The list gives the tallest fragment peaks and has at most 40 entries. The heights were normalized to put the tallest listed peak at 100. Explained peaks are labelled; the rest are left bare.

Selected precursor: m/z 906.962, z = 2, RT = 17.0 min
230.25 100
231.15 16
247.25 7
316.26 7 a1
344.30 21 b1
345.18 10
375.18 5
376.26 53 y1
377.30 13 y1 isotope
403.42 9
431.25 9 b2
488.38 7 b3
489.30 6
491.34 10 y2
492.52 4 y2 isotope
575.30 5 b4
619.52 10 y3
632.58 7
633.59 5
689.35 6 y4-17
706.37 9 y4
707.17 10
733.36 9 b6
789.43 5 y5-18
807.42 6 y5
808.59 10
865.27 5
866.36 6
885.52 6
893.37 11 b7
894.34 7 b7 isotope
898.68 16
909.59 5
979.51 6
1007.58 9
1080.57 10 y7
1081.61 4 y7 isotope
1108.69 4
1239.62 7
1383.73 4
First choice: [TMT6plex]-NSGSGTC[Carbamidomethyl]LTSQDK[TMT6plex]
Posterior probability: 99%
Formula: C67[13C]8H127N19[15N]2O28S
Theoretical neutral mass: 1811.9089 Da
Intensity explained: 45%
Bond coverage: 11 of 12
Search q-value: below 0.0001
Species: Mus musculus

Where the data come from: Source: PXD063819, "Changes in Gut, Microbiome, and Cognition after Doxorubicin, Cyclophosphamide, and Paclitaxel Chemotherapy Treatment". The sample comes from Mus musculus. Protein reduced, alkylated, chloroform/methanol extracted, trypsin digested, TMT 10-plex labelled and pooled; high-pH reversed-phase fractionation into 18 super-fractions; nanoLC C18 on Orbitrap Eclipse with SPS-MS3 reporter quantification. Digestion protease: trypsin. MS/MS acquired on Orbitrap Eclipse. MS2 resolution: low (0.5 m/z tolerance).